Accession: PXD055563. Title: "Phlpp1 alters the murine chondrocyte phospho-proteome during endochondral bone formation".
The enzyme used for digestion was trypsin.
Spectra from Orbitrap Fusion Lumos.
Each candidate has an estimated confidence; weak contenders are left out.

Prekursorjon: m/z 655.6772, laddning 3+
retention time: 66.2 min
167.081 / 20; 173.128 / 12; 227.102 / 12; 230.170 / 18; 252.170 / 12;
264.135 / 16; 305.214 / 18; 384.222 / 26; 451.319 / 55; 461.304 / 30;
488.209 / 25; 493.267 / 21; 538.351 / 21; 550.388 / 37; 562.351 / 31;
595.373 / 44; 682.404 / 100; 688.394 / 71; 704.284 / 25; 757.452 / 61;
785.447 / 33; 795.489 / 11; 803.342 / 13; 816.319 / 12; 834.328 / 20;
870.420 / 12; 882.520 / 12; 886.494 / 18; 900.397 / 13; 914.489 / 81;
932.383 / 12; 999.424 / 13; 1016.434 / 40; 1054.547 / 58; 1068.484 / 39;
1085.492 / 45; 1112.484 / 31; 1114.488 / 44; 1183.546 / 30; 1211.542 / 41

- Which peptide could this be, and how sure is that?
  (tmtpro)-GVTGS(ph)PEASISGSK(tmtpro) (0.99)

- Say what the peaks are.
  682.404 y4
914.489 b7-H3PO4
688.394 b5-H3PO4
451.319 y1
595.373 y3
785.447 b6-H3PO4
562.351 b3
461.304 b2
538.351 y2
305.214 intact tag
882.520 y6
795.489 y5

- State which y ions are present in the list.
  y1, y2, y3, y4, y5 and y6.

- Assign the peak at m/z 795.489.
  m/z: 795.489 | Ion: y5 | Description: the last 5 residues (ISGSK), charge 1+